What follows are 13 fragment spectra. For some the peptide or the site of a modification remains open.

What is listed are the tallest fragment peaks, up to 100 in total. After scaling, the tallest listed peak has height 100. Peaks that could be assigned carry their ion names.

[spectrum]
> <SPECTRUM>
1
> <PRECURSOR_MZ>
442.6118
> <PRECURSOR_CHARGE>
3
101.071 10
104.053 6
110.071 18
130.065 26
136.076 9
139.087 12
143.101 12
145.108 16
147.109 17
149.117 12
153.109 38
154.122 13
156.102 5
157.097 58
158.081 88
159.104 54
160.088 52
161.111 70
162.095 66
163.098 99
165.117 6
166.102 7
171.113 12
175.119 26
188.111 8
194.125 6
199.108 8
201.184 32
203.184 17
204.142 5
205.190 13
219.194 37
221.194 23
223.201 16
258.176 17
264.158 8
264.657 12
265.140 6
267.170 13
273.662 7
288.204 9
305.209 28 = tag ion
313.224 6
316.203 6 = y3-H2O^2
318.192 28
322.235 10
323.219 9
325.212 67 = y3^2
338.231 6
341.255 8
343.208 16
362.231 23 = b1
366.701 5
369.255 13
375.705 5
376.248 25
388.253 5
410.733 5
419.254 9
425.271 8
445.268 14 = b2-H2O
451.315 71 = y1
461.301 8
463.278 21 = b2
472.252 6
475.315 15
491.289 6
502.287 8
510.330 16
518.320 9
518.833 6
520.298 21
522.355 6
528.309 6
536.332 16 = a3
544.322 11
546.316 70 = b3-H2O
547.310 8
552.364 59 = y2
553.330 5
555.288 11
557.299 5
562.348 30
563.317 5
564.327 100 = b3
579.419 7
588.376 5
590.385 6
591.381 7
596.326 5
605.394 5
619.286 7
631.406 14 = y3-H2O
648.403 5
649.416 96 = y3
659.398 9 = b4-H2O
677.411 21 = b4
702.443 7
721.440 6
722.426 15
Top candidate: (itraq8)-GTTIPTK(itraq8), probability 85%
Calculated mass: 1324.8176 Da | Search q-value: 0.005 | Source protein: BiP (Q41074) | Species: Phaeodactylum tricornutum

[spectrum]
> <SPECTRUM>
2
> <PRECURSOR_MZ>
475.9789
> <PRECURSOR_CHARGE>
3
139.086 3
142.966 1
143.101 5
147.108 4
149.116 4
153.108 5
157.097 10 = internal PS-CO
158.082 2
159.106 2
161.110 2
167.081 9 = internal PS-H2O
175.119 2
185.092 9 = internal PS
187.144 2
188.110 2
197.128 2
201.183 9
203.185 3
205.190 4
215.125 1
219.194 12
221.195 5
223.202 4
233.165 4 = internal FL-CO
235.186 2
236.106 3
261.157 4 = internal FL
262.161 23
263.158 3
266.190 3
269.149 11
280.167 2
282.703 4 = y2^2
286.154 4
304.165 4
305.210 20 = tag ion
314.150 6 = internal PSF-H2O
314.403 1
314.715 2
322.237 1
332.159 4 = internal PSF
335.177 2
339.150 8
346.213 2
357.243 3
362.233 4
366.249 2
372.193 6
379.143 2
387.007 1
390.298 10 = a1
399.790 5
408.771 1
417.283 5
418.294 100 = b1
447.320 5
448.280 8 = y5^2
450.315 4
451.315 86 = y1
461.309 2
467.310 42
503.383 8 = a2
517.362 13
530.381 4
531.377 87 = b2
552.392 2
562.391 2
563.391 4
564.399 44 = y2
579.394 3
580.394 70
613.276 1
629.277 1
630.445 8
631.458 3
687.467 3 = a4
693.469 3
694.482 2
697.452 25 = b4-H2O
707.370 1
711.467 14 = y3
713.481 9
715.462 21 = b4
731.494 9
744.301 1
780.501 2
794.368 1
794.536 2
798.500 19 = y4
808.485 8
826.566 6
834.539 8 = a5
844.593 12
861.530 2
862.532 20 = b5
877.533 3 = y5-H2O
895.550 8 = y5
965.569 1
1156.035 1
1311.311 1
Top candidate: (itraq8)-ILPSFLK(itraq8), probability 95%
Calculated mass: 1424.9216 Da | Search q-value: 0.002 | Source protein: Uncharacterized protein (PHATRDRAFT_45776, B7FYM3) | Species: Phaeodactylum tricornutum

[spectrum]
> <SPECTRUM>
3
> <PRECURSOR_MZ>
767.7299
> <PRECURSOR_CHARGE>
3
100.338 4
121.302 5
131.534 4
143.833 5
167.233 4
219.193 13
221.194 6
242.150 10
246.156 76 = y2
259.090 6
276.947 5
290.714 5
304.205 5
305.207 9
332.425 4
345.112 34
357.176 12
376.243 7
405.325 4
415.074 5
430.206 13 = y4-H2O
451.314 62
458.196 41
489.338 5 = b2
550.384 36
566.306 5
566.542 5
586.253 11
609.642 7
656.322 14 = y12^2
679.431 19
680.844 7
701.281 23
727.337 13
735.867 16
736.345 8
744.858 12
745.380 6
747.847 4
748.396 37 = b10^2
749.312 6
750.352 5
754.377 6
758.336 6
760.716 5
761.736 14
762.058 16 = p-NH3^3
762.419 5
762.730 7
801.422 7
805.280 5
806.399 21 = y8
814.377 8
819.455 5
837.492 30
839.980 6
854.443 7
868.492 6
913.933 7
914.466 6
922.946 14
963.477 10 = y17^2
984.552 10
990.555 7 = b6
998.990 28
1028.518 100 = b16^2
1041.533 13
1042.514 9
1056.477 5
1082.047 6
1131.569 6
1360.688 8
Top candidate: (itraq8)-ALSWLDRFSDTSGLSDAR, probability 40%

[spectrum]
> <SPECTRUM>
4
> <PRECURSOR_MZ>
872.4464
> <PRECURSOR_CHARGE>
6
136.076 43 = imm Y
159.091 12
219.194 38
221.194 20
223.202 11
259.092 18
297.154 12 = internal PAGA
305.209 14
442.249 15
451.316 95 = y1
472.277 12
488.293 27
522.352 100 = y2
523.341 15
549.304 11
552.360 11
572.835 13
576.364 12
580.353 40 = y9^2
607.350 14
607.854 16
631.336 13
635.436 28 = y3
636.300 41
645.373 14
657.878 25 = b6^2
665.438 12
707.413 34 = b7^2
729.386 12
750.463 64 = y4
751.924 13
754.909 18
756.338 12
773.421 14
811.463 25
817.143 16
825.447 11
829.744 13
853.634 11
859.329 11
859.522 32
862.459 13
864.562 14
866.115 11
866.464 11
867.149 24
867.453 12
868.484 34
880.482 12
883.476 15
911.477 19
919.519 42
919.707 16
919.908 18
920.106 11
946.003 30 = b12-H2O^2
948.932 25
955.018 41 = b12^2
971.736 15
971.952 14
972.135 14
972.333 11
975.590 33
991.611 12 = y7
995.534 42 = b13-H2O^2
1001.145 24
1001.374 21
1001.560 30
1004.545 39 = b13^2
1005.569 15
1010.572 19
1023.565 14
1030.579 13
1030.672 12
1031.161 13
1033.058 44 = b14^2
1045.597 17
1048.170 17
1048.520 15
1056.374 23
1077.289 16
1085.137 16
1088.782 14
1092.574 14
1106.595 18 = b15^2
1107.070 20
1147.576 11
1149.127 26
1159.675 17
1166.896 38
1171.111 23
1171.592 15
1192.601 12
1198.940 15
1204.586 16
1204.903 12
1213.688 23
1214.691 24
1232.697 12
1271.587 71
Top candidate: (itraq8)-GEYDK(itraq8)IVSYASSVGFQM(ox)DYTQM(ox)LNQLLFSNPAGALDLAK(itraq8), probability 90%
Calculated mass: 5228.6818 Da | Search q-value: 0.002 | Source protein: Clathrin heavy chain linker core motif domain-containing protein (PTTT1_LOCUS16091, A0A8J9S407) | Species: Phaeodactylum tricornutum

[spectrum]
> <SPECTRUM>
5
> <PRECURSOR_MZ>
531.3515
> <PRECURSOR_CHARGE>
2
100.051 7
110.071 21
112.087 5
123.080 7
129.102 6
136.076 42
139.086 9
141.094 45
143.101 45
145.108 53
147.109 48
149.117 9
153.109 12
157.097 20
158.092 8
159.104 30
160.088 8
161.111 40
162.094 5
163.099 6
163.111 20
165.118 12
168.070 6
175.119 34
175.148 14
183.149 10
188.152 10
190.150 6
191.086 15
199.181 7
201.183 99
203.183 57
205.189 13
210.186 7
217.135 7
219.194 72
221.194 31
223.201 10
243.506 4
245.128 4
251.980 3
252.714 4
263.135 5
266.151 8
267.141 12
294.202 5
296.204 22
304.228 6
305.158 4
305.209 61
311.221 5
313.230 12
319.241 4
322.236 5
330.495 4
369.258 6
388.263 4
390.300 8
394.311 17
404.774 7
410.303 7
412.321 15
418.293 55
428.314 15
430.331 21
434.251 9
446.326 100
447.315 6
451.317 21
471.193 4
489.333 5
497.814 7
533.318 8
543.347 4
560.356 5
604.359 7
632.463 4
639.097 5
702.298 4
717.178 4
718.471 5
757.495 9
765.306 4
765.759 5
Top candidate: unknown

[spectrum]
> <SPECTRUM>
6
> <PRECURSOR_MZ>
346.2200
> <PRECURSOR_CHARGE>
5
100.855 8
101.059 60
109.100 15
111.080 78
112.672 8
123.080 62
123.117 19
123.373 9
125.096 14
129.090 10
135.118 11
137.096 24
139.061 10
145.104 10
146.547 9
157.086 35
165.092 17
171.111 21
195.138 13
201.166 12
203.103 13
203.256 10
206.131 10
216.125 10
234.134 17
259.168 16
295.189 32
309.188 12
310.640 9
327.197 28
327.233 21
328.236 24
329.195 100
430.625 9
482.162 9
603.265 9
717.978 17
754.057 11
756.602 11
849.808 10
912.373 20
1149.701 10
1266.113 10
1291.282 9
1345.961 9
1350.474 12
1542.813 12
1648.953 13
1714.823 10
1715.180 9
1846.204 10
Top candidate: no confident match

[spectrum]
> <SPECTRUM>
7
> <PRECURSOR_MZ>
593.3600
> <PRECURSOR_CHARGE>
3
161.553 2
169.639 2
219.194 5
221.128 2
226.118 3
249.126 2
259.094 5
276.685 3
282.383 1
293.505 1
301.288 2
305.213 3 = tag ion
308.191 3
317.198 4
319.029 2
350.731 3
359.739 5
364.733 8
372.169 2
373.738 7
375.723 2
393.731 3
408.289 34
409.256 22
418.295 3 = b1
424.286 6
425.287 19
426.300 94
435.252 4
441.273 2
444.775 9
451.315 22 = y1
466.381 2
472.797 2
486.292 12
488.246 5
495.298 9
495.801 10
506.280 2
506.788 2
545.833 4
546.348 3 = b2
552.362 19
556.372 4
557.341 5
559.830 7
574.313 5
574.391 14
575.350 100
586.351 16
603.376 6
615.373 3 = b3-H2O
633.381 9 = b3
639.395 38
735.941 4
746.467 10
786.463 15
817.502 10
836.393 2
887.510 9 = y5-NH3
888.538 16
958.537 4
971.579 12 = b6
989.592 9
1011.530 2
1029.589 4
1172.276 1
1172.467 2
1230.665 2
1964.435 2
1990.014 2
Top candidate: (itraq8)-IQSQLPLDQK(itraq8), probability 40%; or (itraq8)-IQSLQPLDQK(itraq8), probability 5%
The order of two neighbouring residues is in doubt.

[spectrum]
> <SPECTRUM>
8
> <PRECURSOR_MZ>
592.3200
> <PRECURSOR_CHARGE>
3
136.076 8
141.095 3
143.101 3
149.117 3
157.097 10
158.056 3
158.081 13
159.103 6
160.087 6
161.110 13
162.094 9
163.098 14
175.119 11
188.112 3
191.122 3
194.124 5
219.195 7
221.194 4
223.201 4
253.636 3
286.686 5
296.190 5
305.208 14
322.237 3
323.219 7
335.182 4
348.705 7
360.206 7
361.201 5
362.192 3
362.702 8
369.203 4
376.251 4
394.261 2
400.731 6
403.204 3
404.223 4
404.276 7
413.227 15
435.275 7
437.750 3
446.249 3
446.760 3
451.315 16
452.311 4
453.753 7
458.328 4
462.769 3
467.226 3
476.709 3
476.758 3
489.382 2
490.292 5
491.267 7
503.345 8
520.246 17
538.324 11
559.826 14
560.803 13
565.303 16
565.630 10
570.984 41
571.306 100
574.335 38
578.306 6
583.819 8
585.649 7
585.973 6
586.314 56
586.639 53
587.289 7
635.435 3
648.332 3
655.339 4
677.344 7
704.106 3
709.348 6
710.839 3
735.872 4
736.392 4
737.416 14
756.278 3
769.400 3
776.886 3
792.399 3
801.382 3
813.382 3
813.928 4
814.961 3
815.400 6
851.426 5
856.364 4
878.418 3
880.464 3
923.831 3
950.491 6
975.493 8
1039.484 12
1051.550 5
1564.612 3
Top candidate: unknown

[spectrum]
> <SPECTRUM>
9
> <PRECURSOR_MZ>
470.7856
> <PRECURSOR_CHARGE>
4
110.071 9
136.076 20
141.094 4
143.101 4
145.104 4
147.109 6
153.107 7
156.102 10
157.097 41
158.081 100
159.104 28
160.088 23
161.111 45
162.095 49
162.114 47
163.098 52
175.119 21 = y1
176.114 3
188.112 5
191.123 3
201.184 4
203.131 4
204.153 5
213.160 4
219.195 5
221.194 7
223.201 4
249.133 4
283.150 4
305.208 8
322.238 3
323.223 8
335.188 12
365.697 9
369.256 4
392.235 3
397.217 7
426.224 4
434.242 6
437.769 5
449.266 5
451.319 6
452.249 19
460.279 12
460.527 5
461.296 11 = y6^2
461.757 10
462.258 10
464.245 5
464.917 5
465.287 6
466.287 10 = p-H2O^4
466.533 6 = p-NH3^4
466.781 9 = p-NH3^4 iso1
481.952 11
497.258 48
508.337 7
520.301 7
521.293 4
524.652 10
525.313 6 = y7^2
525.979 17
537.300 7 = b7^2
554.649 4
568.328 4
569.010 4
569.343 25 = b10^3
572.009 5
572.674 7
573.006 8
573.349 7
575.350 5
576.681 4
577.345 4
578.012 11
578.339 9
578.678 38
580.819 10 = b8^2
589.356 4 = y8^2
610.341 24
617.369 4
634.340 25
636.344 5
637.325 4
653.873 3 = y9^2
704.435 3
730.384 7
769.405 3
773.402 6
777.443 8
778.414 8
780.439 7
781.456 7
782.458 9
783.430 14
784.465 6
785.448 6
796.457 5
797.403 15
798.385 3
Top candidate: (itraq8)-LREQQGGSIK(itraq8)R, probability 35%

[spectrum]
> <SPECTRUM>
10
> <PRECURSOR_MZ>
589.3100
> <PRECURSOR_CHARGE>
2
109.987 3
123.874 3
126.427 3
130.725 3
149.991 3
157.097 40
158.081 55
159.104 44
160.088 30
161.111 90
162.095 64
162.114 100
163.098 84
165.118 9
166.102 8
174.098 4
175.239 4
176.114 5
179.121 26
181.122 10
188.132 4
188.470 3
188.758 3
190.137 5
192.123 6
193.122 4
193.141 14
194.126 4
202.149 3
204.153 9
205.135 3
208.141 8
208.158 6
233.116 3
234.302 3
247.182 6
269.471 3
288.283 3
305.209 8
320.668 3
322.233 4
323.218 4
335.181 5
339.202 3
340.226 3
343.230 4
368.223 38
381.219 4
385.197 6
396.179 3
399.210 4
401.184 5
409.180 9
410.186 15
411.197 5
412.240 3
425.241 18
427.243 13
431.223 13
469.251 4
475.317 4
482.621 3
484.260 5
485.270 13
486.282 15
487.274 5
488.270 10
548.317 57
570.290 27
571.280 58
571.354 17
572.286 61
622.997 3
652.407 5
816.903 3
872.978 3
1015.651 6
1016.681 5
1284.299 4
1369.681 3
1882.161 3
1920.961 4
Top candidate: no confident match

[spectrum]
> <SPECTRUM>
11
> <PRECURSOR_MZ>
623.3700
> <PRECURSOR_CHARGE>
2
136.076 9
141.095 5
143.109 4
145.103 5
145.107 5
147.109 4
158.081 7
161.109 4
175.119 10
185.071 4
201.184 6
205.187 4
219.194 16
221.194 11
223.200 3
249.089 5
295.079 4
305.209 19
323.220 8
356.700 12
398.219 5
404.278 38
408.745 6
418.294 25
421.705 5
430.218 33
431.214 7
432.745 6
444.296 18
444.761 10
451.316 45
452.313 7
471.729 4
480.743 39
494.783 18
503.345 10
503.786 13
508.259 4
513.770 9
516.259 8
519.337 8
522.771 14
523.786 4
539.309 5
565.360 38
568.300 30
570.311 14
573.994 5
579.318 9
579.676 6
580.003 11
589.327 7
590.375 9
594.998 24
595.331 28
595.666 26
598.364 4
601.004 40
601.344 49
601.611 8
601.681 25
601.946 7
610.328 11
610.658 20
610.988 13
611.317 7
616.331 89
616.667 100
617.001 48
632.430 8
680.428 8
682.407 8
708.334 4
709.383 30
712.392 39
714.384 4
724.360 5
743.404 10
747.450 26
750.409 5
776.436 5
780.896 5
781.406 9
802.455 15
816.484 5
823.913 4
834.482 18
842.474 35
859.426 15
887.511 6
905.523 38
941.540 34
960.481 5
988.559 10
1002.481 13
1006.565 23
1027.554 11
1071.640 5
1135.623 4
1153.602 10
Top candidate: none found

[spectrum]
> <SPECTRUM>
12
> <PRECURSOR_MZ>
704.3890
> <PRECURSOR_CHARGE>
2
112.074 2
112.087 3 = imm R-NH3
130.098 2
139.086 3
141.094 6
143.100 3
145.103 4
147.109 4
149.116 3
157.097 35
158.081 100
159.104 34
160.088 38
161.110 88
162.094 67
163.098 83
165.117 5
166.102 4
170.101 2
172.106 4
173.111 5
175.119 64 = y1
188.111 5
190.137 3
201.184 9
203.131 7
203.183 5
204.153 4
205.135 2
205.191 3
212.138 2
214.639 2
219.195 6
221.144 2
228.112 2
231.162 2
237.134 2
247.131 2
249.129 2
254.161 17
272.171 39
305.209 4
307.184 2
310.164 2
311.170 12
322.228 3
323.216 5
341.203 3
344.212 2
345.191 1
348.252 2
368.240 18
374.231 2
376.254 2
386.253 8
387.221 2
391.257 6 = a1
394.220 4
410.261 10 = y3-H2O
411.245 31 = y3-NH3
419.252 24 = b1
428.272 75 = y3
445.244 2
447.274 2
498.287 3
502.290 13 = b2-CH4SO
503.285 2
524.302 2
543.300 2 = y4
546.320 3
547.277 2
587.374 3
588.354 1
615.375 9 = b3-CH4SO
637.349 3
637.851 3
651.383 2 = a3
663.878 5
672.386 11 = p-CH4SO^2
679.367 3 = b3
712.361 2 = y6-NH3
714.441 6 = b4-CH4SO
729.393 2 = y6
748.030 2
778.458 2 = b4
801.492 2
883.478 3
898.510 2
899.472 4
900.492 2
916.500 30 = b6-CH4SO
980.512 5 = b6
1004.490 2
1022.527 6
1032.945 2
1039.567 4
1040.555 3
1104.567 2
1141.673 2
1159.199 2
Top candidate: (itraq8)-NM(ox)LVSDPRR, probability 45%

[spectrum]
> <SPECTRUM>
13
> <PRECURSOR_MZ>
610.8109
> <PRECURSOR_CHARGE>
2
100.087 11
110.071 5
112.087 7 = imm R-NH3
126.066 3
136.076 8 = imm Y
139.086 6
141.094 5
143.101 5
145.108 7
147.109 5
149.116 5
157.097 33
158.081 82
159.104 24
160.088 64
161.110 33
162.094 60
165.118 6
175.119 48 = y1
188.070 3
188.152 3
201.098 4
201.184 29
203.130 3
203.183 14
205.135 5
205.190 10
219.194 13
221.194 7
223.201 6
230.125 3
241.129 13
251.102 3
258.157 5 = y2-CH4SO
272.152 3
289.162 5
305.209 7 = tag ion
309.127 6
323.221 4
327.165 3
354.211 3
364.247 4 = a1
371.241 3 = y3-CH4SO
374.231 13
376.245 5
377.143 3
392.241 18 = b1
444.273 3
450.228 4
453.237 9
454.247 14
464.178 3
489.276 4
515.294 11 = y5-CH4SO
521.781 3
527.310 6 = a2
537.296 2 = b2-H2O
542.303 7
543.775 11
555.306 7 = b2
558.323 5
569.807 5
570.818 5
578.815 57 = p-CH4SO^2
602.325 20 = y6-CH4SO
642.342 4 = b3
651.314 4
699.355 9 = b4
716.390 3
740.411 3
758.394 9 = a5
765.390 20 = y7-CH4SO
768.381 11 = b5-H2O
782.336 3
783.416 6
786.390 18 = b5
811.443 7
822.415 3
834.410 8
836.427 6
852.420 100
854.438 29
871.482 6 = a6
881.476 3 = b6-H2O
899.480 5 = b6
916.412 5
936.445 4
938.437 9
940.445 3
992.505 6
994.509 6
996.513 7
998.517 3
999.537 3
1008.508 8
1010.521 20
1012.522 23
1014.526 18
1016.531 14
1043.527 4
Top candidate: (itraq8)-SYSGSLM(ox)R, probability 85%
Calculated mass: 1219.6174 Da | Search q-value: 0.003 | Source protein: TNase-like domain-containing protein (PHATRDRAFT_50440, B7GE46) | Species: Phaeodactylum tricornutum

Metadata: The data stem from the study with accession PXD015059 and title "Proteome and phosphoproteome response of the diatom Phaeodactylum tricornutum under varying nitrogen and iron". Sample: Phaeodactylum tricornutum. Digestion enzyme: trypsin. The measurements were made on LTQ Orbitrap Velos.